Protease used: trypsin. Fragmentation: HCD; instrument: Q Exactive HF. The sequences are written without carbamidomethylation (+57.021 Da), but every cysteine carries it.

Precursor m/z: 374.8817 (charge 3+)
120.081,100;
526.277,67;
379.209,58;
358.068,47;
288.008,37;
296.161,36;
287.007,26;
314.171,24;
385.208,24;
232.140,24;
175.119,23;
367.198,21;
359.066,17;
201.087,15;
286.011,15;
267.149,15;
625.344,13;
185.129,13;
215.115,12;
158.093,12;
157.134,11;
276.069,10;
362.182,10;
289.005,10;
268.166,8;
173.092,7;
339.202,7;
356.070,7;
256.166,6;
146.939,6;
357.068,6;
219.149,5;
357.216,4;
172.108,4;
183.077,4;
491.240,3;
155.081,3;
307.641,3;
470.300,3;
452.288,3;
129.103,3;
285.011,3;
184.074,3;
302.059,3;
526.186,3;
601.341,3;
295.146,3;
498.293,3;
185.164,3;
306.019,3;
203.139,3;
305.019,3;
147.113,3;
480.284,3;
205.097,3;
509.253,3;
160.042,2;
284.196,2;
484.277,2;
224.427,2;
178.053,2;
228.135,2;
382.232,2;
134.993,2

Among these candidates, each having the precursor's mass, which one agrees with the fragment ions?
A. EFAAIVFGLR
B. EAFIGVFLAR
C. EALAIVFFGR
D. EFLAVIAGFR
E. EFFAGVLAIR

C fits best. b and y ion matches: 1 for A, 2 for B, 9 for C, 2 for D and 1 for E.

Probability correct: 99%
Peak identities:
- y1+ +R, 175.119
- y2+ +G, 232.140
- y3+ +F, 379.209
- y4+ +F, 526.277
- y5+ +V, 625.344
- b2+ +EA, 201.087
- b3+ +L, 314.171
- b4+ +A, 385.208
- b5+ +I, 498.293
- y1-NH3+, 158.093
- y2-NH3+, 215.115
- y3-NH3+, 362.182
- y4-NH3+, 509.253
- b2-H2O+, 183.077
- b3-H2O+, 296.161
- b4-H2O+, 367.198
- b5-H2O+, 480.284
- a2+, 173.092
- a4+, 357.216
- a5+, 470.300
- int(AL-CO), 157.134
- int(AL), 185.129
- int(FG), 205.097
- int(ALA), 256.166
- int(FF-CO), 267.149
- int(AIV), 284.196
- int(FF), 295.146
- imm F, 120.081